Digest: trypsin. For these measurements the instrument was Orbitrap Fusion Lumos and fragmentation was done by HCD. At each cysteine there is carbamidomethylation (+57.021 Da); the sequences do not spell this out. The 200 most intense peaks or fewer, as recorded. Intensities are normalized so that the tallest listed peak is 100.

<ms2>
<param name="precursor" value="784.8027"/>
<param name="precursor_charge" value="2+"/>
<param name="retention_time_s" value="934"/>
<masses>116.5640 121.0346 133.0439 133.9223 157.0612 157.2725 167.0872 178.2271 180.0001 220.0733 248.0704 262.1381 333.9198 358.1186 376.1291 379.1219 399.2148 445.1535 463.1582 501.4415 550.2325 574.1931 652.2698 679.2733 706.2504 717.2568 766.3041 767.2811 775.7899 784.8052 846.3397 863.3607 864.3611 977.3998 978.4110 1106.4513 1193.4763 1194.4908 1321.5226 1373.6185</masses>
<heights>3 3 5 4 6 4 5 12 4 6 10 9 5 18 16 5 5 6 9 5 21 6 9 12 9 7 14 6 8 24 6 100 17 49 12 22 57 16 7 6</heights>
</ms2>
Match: CSQSENPSECQDK (99%)
PTMs: only the fixed ones; Molecular formula: C58H93N19O28S2; Calculated monoisotopic mass: 1567.5879 Da; Bond coverage: 9 of 12; Measured neutral mass: 1567.591 Da
Fragment ions:
133.0439 → a(1)
220.0733 → a(2)
248.0704 → b(2)
262.1381 → y(2)
358.1186 → b(3)-H2O
376.1291 → b(3)
445.1535 → b(4)-H2O
463.1582 → b(4)
550.2325 → y(4)
574.1931 → b(5)-H2O
652.2698 → y(11)-H2O++
679.2733 → y(5)
706.2504 → b(6)
717.2568 → int PSECQD
766.3041 → y(6)
775.7899 → prec-H2O++
784.8052 → prec++
846.3397 → y(7)-NH3
863.3607 → y(7)
864.3611 → y(7) M+1
977.3998 → y(8)
978.4110 → y(8) M+1
1106.4513 → y(9)
1193.4763 → y(10)
1321.5226 → y(11)